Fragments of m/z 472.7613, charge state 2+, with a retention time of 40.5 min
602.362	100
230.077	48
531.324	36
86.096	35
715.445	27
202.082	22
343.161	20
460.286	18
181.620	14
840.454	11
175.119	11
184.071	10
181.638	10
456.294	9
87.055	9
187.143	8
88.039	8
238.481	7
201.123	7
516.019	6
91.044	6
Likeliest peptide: NDIAAAITR
Est. probability: 99%
Modifications: none; Formula: C39H69N13O14; Backbone bonds with an ion: 5 of 8; Order not shown by the fragments: N1-D2, A6-T8
Assigned peaks: 602.36 y6 | 230.08 b2 | 531.32 y5 | 86.10 immonium L/I | 715.45 y7 | 202.08 a2 | 343.16 b3 | 460.29 y4 | 175.12 y1 | 87.06 a1 | 88.04 immonium D

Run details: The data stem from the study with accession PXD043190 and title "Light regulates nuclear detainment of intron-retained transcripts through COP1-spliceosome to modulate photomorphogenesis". This one is from Arabidopsis thaliana. Conditions of this sample: genotype: DCS3 overexpression (HA tag); treatment: immunoprecipitation bait DCS3 (HA tag). Proteins were digested with trypsin. MS2 spectra: HCD, acquired on Orbitrap Fusion.